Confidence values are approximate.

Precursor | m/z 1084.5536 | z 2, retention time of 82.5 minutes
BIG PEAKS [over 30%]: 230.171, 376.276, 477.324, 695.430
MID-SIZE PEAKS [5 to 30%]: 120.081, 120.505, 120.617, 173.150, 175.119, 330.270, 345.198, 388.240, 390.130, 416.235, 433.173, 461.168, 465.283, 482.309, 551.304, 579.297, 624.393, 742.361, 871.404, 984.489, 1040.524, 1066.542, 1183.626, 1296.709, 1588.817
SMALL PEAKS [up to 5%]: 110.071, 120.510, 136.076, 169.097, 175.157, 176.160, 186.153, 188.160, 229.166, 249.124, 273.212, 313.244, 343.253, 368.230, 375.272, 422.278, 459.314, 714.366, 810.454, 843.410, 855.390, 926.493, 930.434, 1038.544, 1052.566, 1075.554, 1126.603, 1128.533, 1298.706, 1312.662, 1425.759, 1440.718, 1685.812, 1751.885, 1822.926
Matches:
1) [+229.1629]-DAYYEIGSLAQMNPPLR via the M+1 peak - strong
PTMs: a TMT 6/10/11-plex tag on the N-terminus | Formula: C94[13C]4H152N23[15N]O29S | Calculated monoisotopic mass: 2166.0982 Da | Explained intensity: 44% | Bond coverage: 13 of 16 | Protein match: Dihydroorotase, multifunctional complex type (Synpcc7942_0488, Q31QZ9) | Protein's organism: Synechococcus elongatus | Neutral mass: 2167.093 Da (M+1 peak)
Marked peaks:
y1: 175.119
y4: 482.309
y8: 926.493
y10: 1126.603
y11: 1183.626
y12: 1296.709
y13: 1425.759
y14: 1588.817
y15: 1751.885
y16: 1822.926
b1: 345.198
b2: 416.235
b3: 579.297
b4: 742.361
b5: 871.404
b6: 984.489
b8: 1128.533
b10: 1312.662
b11: 1440.718
b13: 1685.812
y3-NH3: 368.230
y4-NH3: 465.283
a2: 388.240
a3: 551.304
a4: 714.366
a5: 843.410
imm Y: 136.076
whole tag: 230.171

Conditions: Sample source (organism): Synechococcus elongatus PCC 7942 = FACHB-805. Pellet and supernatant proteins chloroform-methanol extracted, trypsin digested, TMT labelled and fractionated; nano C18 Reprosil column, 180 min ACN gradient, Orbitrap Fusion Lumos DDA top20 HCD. Sample details: strain: PCC 7942; time: dawn; extract: soluble supernatant fraction. The peptides result from digestion with trypsin. Precursors were fragmented using HCD; instrument: Orbitrap Fusion Lumos.